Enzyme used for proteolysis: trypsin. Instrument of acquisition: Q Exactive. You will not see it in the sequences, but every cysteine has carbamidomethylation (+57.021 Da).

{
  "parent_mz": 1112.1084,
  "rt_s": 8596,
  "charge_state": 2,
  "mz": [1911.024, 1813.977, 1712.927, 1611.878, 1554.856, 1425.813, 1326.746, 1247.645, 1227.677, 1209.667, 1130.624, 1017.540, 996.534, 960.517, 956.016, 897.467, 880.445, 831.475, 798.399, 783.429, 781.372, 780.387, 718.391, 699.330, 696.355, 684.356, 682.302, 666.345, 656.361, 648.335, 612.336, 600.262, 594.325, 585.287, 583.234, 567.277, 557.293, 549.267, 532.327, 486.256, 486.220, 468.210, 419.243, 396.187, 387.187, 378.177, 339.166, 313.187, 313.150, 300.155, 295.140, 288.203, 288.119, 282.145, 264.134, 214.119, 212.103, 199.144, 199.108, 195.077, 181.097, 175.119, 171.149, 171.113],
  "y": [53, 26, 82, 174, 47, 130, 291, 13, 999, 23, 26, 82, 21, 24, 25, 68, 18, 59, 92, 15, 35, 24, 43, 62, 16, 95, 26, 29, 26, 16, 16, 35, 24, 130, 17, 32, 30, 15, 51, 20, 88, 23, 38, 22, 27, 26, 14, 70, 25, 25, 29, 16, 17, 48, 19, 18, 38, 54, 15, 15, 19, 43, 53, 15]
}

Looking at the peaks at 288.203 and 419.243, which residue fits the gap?
For a gap of 131.040, the match is methionine (M), with residue mass 131.040.

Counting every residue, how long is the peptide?
Residues: 21.

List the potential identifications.
VVNPTTGEVVPLGELGEIMIR
Posterior probability: 99%

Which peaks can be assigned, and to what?
y1 175.12
y2 288.20
y3 419.24
y4 532.33
y6 718.39
y7 831.48
y8 960.52
y9 1017.54
y10 1130.62
y11 1227.68
y12 1326.75
y13 1425.81
y14 1554.86
y15 1611.88
y16 1712.93
y17 1813.98
y18 1911.02
y18^2 956.02
b2 199.14
b3 313.19
b6 612.34
b8 798.40
b9 897.47
b10 996.53
y11-18 1209.67
b6-18 594.33
b8-18 780.39
b8-17 781.37
b9-17 880.45
a2 171.15
int. LG 171.11
int. PT-18 181.10
int. PT 199.11
int. NP 212.10
int. VN 214.12
int. PTT-18 282.15
int. TGE 288.12
int. NPT-18 295.14
int. PTT 300.16
int. NPT 313.15
int. TGEV 387.19
int. PTTGE 486.22
int. PTTGEV 585.29

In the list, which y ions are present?
y1, y2, y3, y4, y6, y7, y8, y9, y10, y11, y12, y13, y14, y15, y16, y17 and y18.

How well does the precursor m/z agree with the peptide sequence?
Taking 1112.1063 as the calculated m/z, the error equals +1.9 ppm.

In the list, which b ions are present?
b2, b3, b6, b8, b9 and b10.